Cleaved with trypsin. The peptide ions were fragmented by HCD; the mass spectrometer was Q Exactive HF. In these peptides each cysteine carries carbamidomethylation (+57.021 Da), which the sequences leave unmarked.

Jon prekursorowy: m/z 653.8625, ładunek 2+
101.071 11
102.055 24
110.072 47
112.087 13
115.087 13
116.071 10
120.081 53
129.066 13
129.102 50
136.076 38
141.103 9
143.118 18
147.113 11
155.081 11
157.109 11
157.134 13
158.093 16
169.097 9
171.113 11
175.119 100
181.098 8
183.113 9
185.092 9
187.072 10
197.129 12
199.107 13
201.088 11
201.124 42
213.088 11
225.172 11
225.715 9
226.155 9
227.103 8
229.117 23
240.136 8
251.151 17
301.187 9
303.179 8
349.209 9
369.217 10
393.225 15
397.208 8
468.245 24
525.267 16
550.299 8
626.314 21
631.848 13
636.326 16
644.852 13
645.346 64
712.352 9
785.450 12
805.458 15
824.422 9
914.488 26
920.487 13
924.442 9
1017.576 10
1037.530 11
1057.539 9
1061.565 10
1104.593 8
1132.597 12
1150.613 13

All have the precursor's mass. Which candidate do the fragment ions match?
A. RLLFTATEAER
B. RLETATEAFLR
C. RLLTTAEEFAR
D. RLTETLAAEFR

C fits best. The counts of b and y ions that match are 5 for A, 4 for B, 9 for C and 6 for D.

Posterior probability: 99%
Peak identities: 102.055 is Imm-E | 112.087 is Imm-R-NH3 | 120.081 is Imm-F | 157.109 is y1-H2O | 158.093 is y1-NH3 | 175.119 is y1 | 393.225 is y3 | 644.852 is prec-H2O^2+ | 645.346 is prec-NH3^2+ | 785.450 is b7 | 914.488 is b8 | 924.442 is y8 | 1037.530 is y9 | 1061.565 is b9 | 1132.597 is b10 | 1150.613 is y10